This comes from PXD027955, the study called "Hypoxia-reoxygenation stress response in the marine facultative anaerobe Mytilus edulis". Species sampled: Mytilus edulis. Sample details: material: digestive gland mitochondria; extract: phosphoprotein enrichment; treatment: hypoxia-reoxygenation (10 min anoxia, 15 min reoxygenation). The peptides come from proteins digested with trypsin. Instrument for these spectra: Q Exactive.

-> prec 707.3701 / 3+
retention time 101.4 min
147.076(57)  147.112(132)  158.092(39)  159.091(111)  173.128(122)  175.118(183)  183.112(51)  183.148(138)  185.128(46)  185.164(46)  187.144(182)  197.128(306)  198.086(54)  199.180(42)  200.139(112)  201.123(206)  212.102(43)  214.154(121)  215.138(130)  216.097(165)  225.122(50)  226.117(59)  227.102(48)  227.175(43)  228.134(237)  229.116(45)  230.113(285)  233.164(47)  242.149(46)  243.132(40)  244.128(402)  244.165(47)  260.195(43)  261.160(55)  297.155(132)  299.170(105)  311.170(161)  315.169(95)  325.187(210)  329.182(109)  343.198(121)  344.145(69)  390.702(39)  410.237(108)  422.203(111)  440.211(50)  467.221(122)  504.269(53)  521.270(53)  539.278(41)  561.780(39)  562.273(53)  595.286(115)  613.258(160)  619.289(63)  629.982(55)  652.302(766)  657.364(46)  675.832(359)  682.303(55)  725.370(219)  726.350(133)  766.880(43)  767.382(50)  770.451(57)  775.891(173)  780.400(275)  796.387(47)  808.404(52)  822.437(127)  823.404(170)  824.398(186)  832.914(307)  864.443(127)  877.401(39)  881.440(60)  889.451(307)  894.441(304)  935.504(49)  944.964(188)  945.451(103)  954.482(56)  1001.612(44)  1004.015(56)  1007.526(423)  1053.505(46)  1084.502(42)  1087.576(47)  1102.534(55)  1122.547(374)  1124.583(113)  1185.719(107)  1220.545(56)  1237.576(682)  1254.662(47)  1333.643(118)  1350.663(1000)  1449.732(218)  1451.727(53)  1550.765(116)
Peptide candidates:
  ITQLNTVLDDLNKGQYER 99%
Chemical formula: C91H150N26O32 | Calculated mass: 2119.0909 Da | Precursor mass error: -1.2 ppm | Cleavages seen: 16 of 17 | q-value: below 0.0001 | Protein match: ABCD3 (MEDL_44810, A0A8S3TEX9) | Measured neutral mass: 2119.088 Da | Residues the ladder does not order: Y16-E17
Fragment assignments: y1-NH3 158.09, internal TV-CO 173.13, y1 175.12, internal TV-H2O 183.11, a2 187.14, b2-H2O 197.13, internal NT-H2O 198.09, internal LN-CO 200.14, internal TV 201.12, internal TQ-H2O 212.10, internal QL-CO 214.15, b2 215.14, internal NT 216.10, internal LN 228.13, internal LD 229.12, internal TQ 230.11, internal QL 242.15, internal LNT-H2O 311.17, b3-H2O 325.19, internal LNT 329.18, b3 343.20, internal LDD 344.15, y6++ 390.70, y3 467.22, y8++ 504.27, y9++ 561.78, y4 595.29, y10++ 619.29, y5 652.30, y11++ 675.83, y12++ 725.37, y13-H2O++ 766.88, y13-NH3++ 767.38, b7 770.45, y13++ 775.89, y6 780.40, y14-NH3++ 824.40, y14++ 832.91, y7-NH3 877.40, y15++ 889.45, y7 894.44, y16-NH3++ 944.96, y17++ 1004.02, y8 1007.53, y9 1122.55, y10-NH3 1220.55, y10 1237.58, y11-NH3 1333.64, y11 1350.66, y12 1449.73, y13 1550.77